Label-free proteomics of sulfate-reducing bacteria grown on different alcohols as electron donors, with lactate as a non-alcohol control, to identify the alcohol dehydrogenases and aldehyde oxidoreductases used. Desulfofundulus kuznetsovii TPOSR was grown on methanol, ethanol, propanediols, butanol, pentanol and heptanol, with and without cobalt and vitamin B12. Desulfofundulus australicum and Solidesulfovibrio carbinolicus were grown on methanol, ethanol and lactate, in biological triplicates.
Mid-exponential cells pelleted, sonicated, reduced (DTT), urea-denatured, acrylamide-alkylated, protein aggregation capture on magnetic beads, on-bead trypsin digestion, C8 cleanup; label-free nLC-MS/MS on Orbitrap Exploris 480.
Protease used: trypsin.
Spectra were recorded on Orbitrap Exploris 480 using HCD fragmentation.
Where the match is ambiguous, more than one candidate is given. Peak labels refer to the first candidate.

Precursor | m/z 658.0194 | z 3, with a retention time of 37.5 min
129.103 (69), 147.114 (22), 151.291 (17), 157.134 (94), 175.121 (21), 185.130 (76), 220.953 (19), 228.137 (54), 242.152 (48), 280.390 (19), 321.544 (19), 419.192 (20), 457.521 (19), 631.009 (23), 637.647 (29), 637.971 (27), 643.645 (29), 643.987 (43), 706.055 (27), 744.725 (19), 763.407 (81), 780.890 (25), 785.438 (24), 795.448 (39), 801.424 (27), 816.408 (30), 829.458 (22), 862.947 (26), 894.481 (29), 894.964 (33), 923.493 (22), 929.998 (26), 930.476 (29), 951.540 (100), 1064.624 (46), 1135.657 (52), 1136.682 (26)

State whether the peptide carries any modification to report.
Yes. Modification list: oxidation on M8.

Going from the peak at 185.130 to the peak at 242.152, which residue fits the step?
The gap is 57.022, which matches glycine (G), residue mass 57.021.

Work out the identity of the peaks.
951.540,y8
157.134,a2
185.130,b2
129.103,y1-H2O
228.137,internal AGV
1135.657,y10
242.152,b3
1064.624,y9
795.448,y6
147.114,y1

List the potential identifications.
1. IAGVADYM[Oxidation]ALGVEMFKIK (confidence 0.99)

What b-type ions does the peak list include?
b2 and b3.

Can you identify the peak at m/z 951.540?
The peak at m/z 951.540 belongs to y8, i.e. the last 8 residues (GVEMFKIK), charge 1+.

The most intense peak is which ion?
Ion: y8. m/z: 951.540. Corresponds to the last 8 residues (GVEMFKIK), charge 1+.